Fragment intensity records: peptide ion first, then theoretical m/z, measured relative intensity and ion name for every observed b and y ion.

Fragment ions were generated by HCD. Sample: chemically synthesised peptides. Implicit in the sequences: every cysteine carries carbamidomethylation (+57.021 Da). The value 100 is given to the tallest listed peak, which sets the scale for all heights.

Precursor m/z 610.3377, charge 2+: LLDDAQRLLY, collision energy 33
[182.081 26] = y1
[227.175 21] = b2
[295.165 17] = y2
[342.202 5] = b3
[406.717 15] = b7^2
[457.229 2] = b4
[463.259 6] = b8^2
[564.350 7] = y4
[692.409 9] = y5
[763.446 22] = y6
[812.426 100] = b7
[878.473 23] = y7
[925.510 73] = b8
[993.500 92] = y8
[1038.594 13] = b9
[1106.584 15] = y9

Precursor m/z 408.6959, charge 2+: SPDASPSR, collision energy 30
[175.119 14] = y1
[185.092 26] = b2
[262.151 2] = y2
[300.119 16] = b3
[359.204 28] = y3
[365.180 54] = y7^2
[371.156 6] = b4
[446.236 36] = y4
[517.273 73] = y5
[632.300 100] = y6
[642.273 2] = b7
[729.353 4] = y7

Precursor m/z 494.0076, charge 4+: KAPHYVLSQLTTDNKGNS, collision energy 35
[106.050 42] = y1
[200.139 8] = b2
[217.629 12] = b4^2
[220.093 4] = y2
[299.161 24] = b5^2
[348.695 61] = b6^2
[368.167 9] = y7^2
[405.237 88] = b7^2
[413.568 9] = b11^3
[434.251 49] = b4
[448.753 75] = b8^2
[512.782 82] = b9^2
[519.252 50] = y5
[569.324 18] = b10^2
[597.314 24] = b5
[615.643 53] = y17^3
[634.279 54] = y6
[696.383 37] = b6
[735.327 100] = y7
[809.467 22] = b7
[836.374 34] = y8
[896.499 18] = b8
[1024.557 25] = b9

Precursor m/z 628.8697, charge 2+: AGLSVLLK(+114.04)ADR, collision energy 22
[175.119 12] = y1
[242.150 11] = b3
[290.146 16] = y2
[329.182 11] = b4
[361.183 30] = y3
[415.248 3] = y6^2
[428.250 21] = b5
[464.782 3] = y7^2
[508.298 27] = y8^2
[541.334 22] = b6
[564.840 14] = y9^2
[593.351 8] = y10^2
[603.321 58] = y4
[654.419 18] = b7
[716.405 73] = y5
[829.489 100] = y6
[896.556 24] = b8
[928.557 29] = y7
[967.594 14] = b9
[1015.589 28] = y8
[1082.620 12] = b10

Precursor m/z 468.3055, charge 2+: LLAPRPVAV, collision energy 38
[118.086 13] = y1
[189.123 8] = y2
[227.175 61] = b2
[298.213 3] = b3
[319.703 2] = y6^2
[385.245 17] = y4
[541.346 8] = y5
[551.366 2] = b5
[638.398 76] = y6
[709.436 100] = y7
[747.488 2] = b7
[818.525 3] = b8
[822.520 24] = y8

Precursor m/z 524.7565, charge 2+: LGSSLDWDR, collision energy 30
[171.113 33] = b2
[175.119 13] = y1
[258.145 9] = b3
[290.146 6] = y2
[345.177 3] = b4
[352.672 4] = y5^2
[396.188 1] = y6^2
[439.704 2] = y7^2
[458.261 1] = b5
[476.225 32] = y3
[591.252 60] = y4
[704.336 35] = y5
[791.368 37] = y6
[878.400 54] = y7
[935.422 100] = y8

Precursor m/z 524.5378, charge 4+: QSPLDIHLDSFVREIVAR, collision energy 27
[175.119 1] = y1
[216.098 10] = b2
[481.269 19] = y12^3
[518.963 76] = y13^3
[538.814 11] = y9^2
[541.262 2] = b5
[557.306 37] = y14^3
[595.000 22] = y15^3
[596.328 21] = y10^2
[627.351 100] = y16^3
[652.870 30] = y11^2
[656.362 11] = y17^3
[721.399 15] = y12^2
[777.941 4] = y13^2
[835.455 9] = y14^2
[891.997 1] = y15^2